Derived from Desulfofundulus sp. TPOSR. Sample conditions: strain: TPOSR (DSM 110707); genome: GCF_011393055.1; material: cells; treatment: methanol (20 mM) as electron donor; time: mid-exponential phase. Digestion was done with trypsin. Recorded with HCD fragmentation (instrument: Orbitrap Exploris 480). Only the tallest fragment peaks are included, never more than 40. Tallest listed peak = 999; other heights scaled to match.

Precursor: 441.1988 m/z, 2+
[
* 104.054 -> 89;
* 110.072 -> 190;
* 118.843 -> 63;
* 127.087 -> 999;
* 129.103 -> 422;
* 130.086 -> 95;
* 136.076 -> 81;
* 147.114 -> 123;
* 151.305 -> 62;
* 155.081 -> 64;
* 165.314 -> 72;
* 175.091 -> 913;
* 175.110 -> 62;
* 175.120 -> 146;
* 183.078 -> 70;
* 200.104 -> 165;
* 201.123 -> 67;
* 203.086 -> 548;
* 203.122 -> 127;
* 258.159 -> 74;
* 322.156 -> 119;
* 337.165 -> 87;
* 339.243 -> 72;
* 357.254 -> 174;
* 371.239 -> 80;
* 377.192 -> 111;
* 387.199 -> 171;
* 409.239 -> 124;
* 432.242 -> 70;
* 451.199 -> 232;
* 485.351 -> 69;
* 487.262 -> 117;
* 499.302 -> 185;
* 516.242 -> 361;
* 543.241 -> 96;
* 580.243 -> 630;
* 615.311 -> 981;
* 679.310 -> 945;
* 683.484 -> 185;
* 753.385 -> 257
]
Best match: AMVEEM[Oxidation]R
Match confidence: 0.99
PTMs: oxidation on M6
Precursor mass error: +5.4 ppm
Matched intensity: 55%
Bonds covered: 5 of 6
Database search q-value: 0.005
Measured neutral mass: 880.383 Da
Peak assignments:
y5-CH4SO	615.311
y5	679.310
a2	175.091
y4	580.243
b2	203.086
y4-CH4SO	516.242
y3	451.199
y3-CH4SO	387.199
y1	175.120
y2	322.156
imm M	104.054
y2-CH4SO	258.159